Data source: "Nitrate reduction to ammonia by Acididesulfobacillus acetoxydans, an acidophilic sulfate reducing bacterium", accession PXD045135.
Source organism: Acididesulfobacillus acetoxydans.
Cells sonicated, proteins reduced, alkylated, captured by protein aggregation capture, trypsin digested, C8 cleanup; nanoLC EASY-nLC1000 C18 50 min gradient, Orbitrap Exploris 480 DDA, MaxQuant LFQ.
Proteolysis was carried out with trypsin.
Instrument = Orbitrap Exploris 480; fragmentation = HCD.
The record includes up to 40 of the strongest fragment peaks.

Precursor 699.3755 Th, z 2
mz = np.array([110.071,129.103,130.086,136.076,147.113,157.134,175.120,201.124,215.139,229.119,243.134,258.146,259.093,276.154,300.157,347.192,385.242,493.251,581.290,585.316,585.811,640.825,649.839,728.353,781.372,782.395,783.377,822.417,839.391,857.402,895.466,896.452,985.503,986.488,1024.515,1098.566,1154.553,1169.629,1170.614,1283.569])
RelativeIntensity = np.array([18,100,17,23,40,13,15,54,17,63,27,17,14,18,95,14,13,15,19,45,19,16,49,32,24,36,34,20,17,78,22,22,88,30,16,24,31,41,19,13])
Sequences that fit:
1. VEAIKEFYAAEK (secure)
Modifications: none
Precursor mass error: +9.0 ppm
Matched intensity: 68%
Bonds covered: 10 of 11
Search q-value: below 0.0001
Observed mass: 1396.736 Da
Fragment matches: 129.103 y1-18 | 130.086 y1-17 | 136.076 immonium Y | 147.113 y1 | 201.124 a2 | 229.119 b2 | 258.146 y2-18 | 276.154 y2 | 300.157 b3 | 347.192 y3 | 493.251 y8(2+) | 581.290 y5 | 585.316 y10(2+) | 640.825 y11-18(2+) | 649.839 y11(2+) | 728.353 y6 | 839.391 y7-18 | 857.402 y7 | 985.503 y8 | 1098.566 y9 | 1169.629 y10